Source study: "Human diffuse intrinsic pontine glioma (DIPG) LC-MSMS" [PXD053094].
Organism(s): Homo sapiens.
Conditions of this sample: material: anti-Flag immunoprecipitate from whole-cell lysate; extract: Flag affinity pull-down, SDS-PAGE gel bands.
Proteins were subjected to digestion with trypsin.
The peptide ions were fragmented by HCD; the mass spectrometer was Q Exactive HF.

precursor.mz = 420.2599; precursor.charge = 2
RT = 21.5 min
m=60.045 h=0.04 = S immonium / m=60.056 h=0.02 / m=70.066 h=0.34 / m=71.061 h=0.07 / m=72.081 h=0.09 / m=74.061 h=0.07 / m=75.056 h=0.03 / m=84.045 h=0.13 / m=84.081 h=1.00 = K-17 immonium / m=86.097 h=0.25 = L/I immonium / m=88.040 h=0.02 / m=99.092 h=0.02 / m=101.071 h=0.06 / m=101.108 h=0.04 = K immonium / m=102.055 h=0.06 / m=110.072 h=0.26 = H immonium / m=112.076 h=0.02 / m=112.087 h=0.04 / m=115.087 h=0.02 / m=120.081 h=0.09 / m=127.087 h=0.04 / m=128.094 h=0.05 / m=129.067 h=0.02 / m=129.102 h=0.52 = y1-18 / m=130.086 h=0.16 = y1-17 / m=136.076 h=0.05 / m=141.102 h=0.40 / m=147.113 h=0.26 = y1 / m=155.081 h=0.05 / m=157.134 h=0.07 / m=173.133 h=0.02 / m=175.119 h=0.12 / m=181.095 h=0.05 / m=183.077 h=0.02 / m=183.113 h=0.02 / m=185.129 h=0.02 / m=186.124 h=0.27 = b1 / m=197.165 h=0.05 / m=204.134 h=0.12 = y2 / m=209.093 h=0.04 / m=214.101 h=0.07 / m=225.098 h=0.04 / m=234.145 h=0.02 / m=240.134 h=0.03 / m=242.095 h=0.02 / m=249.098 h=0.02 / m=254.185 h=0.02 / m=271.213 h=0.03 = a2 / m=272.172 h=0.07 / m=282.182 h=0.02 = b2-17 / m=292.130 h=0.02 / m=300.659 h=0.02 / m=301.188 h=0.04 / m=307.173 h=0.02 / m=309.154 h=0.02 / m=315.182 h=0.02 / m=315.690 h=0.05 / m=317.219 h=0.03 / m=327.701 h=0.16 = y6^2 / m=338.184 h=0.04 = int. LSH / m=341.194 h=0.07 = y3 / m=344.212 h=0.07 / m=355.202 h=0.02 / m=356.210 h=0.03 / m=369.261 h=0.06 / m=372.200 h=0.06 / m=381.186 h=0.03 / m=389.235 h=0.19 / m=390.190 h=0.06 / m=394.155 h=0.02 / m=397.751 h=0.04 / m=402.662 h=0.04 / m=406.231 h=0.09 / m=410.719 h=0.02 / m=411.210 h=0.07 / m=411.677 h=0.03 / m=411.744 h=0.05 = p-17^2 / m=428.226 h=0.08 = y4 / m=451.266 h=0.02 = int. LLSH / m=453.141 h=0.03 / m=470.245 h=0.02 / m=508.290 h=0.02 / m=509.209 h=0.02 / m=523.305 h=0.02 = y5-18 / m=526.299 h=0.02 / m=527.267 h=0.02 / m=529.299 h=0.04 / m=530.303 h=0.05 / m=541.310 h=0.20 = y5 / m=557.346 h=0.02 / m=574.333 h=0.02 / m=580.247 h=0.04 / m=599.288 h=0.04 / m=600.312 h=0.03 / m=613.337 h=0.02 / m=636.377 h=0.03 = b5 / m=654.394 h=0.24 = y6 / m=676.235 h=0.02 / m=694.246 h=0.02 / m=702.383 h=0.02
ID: (cam)-KLLSHGK (prob. 0.70); K(cam)LLSHGK (prob. 0.20)
Same sequence; the site is what is uncertain.
From protein: Large ribosomal subunit protein eL6 (RPL6, Q02878)
Organism: Homo sapiens
Neutral mass: 838.505 Da